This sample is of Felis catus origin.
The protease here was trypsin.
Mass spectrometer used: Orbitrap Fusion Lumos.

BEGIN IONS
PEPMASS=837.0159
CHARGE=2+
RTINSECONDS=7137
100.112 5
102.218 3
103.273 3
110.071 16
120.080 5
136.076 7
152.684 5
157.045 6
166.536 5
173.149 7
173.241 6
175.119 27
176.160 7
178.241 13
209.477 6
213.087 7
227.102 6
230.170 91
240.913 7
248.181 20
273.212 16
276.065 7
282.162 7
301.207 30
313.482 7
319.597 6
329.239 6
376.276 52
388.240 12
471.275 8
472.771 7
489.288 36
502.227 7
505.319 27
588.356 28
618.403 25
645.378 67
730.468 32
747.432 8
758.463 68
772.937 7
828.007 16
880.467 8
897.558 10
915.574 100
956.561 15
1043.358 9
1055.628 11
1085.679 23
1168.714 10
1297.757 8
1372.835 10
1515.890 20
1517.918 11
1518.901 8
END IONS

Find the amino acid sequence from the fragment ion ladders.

Charge 2+ and m/z 837.0159 put the neutral mass of the precursor at 1672.017 Da.

y ladder, read from the C-terminal end, beginning with water plus a proton (19.018):
y1 376.276: +357.258 = K(+229.16)
y2 505.319: +129.043 = E
y3 618.403: +113.084 = L/I
y(n) 915.574: +297.171 = a gap, left open
y(n) 1085.679: +170.105 = tentatively A + V, or G + L/I, order unknown
y(n) 1372.835: +287.156 = tentatively M + R, order unknown
From the last y ion up to MH+: 300.19 = A with the terminal +229.16

b ladder (N-terminus first), start = proton (1.007):
b1 301.207: +300.200 = A with the terminal +229.16
b2 388.240: +87.033 = S
b3 489.288: +101.048 = T
b4 588.356: +99.068 = V
b5 645.378: +57.022 = G
b6 758.463: +113.085 = L/I
b8 956.561: +198.098 = tentatively P + T, order unknown
b9 1055.628: +99.067 = V
b10 1168.714: +113.086 = L/I
b11 1297.757: +129.043 = E
Interval from the last b ion to the full peptide (MH+ less H2O): 357.26 = K(+229.16)

Reading, N- to C-terminus: (+229.16)-ASTVGL{198.098}VLEK(+229.16) (unresolved stretches are given as masses). I and L are not distinguished.

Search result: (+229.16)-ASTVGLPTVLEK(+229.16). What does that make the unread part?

PT weighs 198.100, for the gap of 198.098.
The peptide's calculated mass is 1672.018 Da.

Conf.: near certain, 99%
Annotation:
  376.276 y1
  505.319 y2
  618.403 y3
  915.574 y6
  1085.679 y8
  1372.835 y11
  301.207 b1
  388.240 b2
  489.288 b3
  588.356 b4
  645.378 b5
  758.463 b6
  956.561 b8
  1055.628 b9
  1168.714 b10
  1297.757 b11
  897.558 y6-H2O
  471.275 b3-H2O
  273.212 a1
  730.468 a6
  828.007 prec-H2O++
  230.170 tag ion